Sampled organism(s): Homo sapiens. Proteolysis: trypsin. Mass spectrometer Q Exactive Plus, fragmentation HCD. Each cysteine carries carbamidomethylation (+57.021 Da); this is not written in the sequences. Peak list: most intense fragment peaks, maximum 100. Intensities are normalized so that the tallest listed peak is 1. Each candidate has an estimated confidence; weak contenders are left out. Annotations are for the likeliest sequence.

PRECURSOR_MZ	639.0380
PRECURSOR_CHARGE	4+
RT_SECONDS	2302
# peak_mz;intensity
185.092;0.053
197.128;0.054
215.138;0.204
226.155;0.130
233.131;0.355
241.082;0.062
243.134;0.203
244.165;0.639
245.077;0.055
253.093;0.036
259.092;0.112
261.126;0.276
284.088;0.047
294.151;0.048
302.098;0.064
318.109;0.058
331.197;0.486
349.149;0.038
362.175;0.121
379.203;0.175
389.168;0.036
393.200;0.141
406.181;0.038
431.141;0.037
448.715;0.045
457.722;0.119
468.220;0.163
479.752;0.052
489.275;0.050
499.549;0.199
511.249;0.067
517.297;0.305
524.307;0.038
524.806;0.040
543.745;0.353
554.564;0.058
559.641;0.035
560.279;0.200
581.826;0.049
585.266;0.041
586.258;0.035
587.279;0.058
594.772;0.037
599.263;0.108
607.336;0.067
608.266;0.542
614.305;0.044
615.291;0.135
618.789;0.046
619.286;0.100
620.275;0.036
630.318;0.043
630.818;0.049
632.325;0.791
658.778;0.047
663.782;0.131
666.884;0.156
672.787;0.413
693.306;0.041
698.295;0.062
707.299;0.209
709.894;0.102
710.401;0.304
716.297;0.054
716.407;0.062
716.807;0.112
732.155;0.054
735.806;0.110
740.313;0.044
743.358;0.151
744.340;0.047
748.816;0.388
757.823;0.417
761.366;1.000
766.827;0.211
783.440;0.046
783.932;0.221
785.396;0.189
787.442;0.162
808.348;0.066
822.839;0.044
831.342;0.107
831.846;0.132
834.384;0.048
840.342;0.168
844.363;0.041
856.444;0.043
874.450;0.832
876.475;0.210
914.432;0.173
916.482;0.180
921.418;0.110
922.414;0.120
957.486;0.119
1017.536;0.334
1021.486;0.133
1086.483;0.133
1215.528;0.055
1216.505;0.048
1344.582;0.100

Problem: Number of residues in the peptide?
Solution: 23 residues in total.

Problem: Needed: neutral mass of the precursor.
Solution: 2552.123 Da, from (m/z − 1.00728) × 4.

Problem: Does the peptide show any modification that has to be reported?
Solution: Affirmative: oxidation on M15.

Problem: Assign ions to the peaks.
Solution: y2 +PK = 244.165; y3 +S = 331.197; y5 +SV = 517.297; y6 +D = 632.325; y7 +E = 761.366; y8 +L = 874.450; y9 +M(+15.99) = 1021.486; y9²⁺ = 511.249; b4 = 468.220; b5 +F = 615.291; b7 +GL = 785.396; b7²⁺ = 393.200; b8 +E = 914.432; b8²⁺ = 457.722; b10 +GD = 1086.483; b10²⁺ = 543.745; b11 +E = 1215.528; b11²⁺ = 608.266; b12²⁺ +E = 672.787; b13²⁺ +S = 716.297; b14²⁺ +T = 766.827; b15²⁺ +M(+15.99) = 840.342; y2-H2O = 226.155; y7-H2O = 743.358; y7-NH3 = 744.340; y8-H2O = 856.444; y9-CH4SO = 957.486; b8-H2O²⁺ = 448.715; b11-H2O²⁺ = 599.263; b12-H2O²⁺ = 663.782; b13-H2O²⁺ = 707.299; b14-H2O²⁺ = 757.823; b15-H2O²⁺ = 831.342; int. SP = 185.092; int. LE-CO = 215.138; int. M(+15.99)L-CO = 233.131; int. EE-H2O = 241.082; int. LE = 243.134; int. DE = 245.077; int. DH = 253.093; int. EE = 259.092; int. M(+15.99)L = 261.126; int. EGD-H2O = 284.088; int. EGD = 302.098; int. TM(+15.99)L = 362.175; int. DSVS = 389.168; int. EGDE = 431.141; b15-H2O²⁺ isotope = 831.846

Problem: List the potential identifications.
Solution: SKDHFGLEGDEESTM(+15.99)LEDSVSPK
Confidence in the match: 0.99

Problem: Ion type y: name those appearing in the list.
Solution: y2, y3, y5, y6, y7, y8 and y9.